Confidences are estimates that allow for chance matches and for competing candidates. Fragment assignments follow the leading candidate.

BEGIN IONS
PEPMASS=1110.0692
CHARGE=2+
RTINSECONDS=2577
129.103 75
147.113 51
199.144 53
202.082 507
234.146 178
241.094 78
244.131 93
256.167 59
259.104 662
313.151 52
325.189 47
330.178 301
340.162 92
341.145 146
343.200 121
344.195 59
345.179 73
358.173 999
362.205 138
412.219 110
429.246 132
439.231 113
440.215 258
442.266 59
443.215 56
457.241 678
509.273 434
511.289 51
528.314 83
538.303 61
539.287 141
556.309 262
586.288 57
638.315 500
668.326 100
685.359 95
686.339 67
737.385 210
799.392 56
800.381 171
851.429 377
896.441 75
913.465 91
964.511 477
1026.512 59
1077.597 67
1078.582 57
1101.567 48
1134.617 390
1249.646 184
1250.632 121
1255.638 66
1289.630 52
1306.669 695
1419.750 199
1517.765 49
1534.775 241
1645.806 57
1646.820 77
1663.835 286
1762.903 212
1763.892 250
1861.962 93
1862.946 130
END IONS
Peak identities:
* 147.113 = y1 +K
* 234.146 = y2 +S
* 362.205 = y3 +Q
* 509.273 = y4 +F
* 638.315 = y5 +E
* 737.385 = y6 +V
* 851.429 = y7 +N
* 964.511 = y8 +L
* 1077.597 = y9 +I
* 1134.617 = y10 +G
* 1249.646 = y11 +D
* 1306.669 = y12 +G
* 1419.750 = y13 +L
* 1534.775 = y14 +D
* 1663.835 = y15 +E
* 1762.903 = y16 +V
* 1861.962 = y17 +V
* 202.082 = b2 +NS
* 259.104 = b3 +G
* 358.173 = b4 +V
* 457.241 = b5 +V
* 556.309 = b6 +V
* 685.359 = b7 +E
* 800.381 = b8 +D
* 913.465 = b9 +L
* 129.103 = y1-H2O
* 344.195 = y3-H2O
* 345.179 = y3-NH3
* 1289.630 = y12-NH3
* 1517.765 = y14-NH3
* 1645.806 = y15-H2O
* 241.094 = b3-H2O
* 340.162 = b4-H2O
* 341.145 = b4-NH3
* 439.231 = b5-H2O
* 440.215 = b5-NH3
* 538.303 = b6-H2O
* 539.287 = b6-NH3
* 668.326 = b7-NH3
* 896.441 = b9-NH3
* 330.178 = a4
* 429.246 = a5
* 528.314 = a6
* 199.144 = internal-VV
* 244.131 = internal-SGV
* 256.167 = internal-GVV
* 343.200 = internal-SGVV
* 443.215 = internal-VVED
* 1646.820 = y15-H2O+i
* 1763.892 = y16+i
Call: NSGVVVEDLGDGILNVEFQSK
Conf.: 99%
Competing matches: none found
Modified residues: none
Calculated mass: 2218.1117 Da
Cleavages seen: 19 of 20
Source protein: 3-hydroxyacyl-CoA dehydrogenase NAD-binding protein (Celly_2545, F0RIL8)
Measured neutral mass: 2218.124 Da
Stretches of unproven order: N1-S2

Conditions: The study's record names Cellulophaga lytica and Pseudosulfitobacter pseudonitzschiae. Recorded for this sample: material: cells from agar colonies; medium: RMAR agar (1.2% agar). Digestion enzyme: trypsin. The peptide ions were fragmented by HCD; the mass spectrometer was Orbitrap Exploris 480.